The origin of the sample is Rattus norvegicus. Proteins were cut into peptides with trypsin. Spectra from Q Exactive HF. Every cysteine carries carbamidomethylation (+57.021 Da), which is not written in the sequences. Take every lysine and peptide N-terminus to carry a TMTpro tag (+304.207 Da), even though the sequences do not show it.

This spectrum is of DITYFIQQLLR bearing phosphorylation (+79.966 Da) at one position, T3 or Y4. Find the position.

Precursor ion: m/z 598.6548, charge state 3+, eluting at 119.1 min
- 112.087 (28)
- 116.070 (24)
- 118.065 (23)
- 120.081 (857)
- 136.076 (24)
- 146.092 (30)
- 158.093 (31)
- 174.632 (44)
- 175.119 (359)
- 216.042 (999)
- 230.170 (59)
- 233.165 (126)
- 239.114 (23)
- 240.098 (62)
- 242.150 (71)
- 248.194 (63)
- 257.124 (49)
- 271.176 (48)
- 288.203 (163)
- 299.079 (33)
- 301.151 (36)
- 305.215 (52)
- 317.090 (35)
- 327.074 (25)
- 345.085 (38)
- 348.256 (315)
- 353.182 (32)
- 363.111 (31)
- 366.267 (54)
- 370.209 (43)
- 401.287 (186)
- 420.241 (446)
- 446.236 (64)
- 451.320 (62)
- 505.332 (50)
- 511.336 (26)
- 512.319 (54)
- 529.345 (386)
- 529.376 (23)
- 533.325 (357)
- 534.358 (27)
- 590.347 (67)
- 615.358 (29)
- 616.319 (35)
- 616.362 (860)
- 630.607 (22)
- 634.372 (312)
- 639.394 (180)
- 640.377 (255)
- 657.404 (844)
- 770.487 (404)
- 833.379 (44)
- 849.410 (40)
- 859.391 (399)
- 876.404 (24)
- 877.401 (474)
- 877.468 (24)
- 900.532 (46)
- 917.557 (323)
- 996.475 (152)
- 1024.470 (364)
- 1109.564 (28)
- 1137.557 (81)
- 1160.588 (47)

The modification lies on Y4, hence DITY(ph)FIQQLLR. There is a fit between b3 at 634.372 and y8 at 1160.588 and Y4, and none between b3 at 634.372 and y8 at 1160.588 and T3.

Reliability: confident, 99%
Fragment ions: 175.12 y1 | 288.20 y2 | 401.29 y3 | 529.35 y4 | 657.40 y5 | 770.49 y6 | 917.56 y7 | 1160.59 y8 | 420.24 b1 | 533.33 b2 | 634.37 b3 | 877.40 b4 | 1024.47 b5 | 1137.56 b6 | 158.09 y1-17 | 271.18 y2-17 | 511.34 y4-18 | 512.32 y4-17 | 640.38 y5-17 | 900.53 y7-17 | 616.36 b3-18 | 859.39 b4-18 | 505.33 a2 | 849.41 a4 | 996.48 a5 | 1109.56 a6 | 242.15 internal-IQ | 257.12 internal-QQ | 317.09 internal-TY(ph)-28 | 327.07 internal-TY(ph)-18 | 345.09 internal-TY(ph) | 370.21 internal-IQQ | 112.09 imm R-17 | 120.08 imm F | 136.08 imm Y | 216.04 imm Y(ph) | 305.22 cleaved tag